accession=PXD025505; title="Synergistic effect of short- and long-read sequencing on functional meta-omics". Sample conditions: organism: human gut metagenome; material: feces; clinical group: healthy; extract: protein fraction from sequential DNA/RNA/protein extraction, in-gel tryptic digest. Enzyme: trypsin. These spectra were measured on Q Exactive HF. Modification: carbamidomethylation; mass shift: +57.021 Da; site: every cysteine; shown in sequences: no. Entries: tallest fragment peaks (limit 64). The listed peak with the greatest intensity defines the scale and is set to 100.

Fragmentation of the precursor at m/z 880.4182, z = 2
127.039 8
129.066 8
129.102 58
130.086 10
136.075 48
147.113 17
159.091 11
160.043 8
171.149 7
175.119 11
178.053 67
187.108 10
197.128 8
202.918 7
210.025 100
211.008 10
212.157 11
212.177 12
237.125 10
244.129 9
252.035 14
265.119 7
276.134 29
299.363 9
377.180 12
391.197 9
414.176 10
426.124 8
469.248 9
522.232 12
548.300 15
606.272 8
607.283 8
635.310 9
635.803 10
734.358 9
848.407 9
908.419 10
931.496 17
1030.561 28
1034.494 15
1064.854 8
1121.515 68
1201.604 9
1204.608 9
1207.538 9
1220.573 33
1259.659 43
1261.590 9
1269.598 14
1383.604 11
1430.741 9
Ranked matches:
- GAFTYVSWNADESGKK | high, 99%
Modifications: none | Formula: C79H114N20O26 | Calculated monoisotopic mass: 1758.8213 Da | Mass error: +0.3 ppm | Share of listed intensity explained: 39% | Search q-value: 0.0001
Matched peaks: 129.07 -> b2; 129.10 -> y1-H2O; 130.09 -> y1-NH3; 136.08 -> imm(Y); 147.11 -> y1; 159.09 -> imm(W); 276.13 -> b3; 377.18 -> b4; 522.23 -> b5-H2O; 548.30 -> y5; 734.36 -> y7; 848.41 -> y8; 1034.49 -> y9; 1121.52 -> y10; 1220.57 -> y11